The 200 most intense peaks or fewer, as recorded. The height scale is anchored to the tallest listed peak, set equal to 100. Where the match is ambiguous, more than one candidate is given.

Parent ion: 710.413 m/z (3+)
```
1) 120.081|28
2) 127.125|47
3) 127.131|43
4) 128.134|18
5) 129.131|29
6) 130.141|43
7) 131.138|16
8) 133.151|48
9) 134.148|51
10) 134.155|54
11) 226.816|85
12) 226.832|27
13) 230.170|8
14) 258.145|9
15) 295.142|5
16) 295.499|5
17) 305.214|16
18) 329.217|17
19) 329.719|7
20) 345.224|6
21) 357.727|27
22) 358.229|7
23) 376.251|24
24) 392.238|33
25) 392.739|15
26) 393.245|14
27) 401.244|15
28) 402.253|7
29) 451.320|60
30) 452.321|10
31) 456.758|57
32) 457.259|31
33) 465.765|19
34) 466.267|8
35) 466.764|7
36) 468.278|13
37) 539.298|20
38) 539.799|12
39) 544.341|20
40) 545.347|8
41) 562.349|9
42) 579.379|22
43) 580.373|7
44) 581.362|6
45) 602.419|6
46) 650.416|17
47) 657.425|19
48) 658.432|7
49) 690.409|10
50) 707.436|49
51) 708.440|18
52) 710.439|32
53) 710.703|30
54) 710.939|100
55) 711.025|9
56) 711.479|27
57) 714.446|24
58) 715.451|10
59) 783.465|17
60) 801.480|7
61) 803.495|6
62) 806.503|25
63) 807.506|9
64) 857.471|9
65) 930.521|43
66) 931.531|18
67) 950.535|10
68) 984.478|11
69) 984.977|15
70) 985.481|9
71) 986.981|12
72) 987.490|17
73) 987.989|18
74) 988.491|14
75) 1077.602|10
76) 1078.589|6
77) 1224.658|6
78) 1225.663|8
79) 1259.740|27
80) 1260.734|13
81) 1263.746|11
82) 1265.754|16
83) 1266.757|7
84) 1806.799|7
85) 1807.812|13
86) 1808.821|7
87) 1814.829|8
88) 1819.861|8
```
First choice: [TMTpro]-APALGSEFFVVGAQK[TMTpro] 99%
Modified residues: a TMTpro tag on the N-terminus and a TMTpro tag on K15 | Chemical formula: C87[13C]14H159N19[15N]4O26 | Backbone bonds with an ion: 12 of 14 | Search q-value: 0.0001 | Protein's organism: Bdellovibrio bacteriovorus | Measured neutral mass: 2128.217 Da
Interpreted peaks:
120.08,F immonium
127.13,reporter
127.13,reporter
128.13,reporter
129.13,reporter
130.14,reporter
131.14,reporter
133.15,reporter
134.15,reporter
134.16,reporter
258.15,internal-LGS
295.14,internal-FF
305.21,cleaved tag
376.25,b1
451.32,y1
452.32,y1 iso1
544.34,b3
545.35,b3 iso1
562.35,y2-NH3
579.38,y2
650.42,y3
657.43,b4
658.43,b4 iso1
690.41,y4-NH3
707.44,y4
708.44,y4 iso1
714.45,b5
715.45,b5 iso1
783.47,b6-H2O
801.48,b6
806.50,y5
807.51,y5 iso1
930.52,b7
931.53,b7 iso1
1224.66,b9
1225.66,b9 iso1

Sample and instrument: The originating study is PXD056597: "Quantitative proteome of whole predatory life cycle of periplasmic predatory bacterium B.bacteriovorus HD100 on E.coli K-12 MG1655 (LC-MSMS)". The sample is from Bdellovibrio bacteriovorus HD100. Experimental condition: strain: HD100 and K-12 MG1655; material: cell pellet; genotype: wild type; medium: Ca/HEPES buffer. Cleaved with trypsin. Tandem mass spectra were obtained on Orbitrap Fusion Lumos.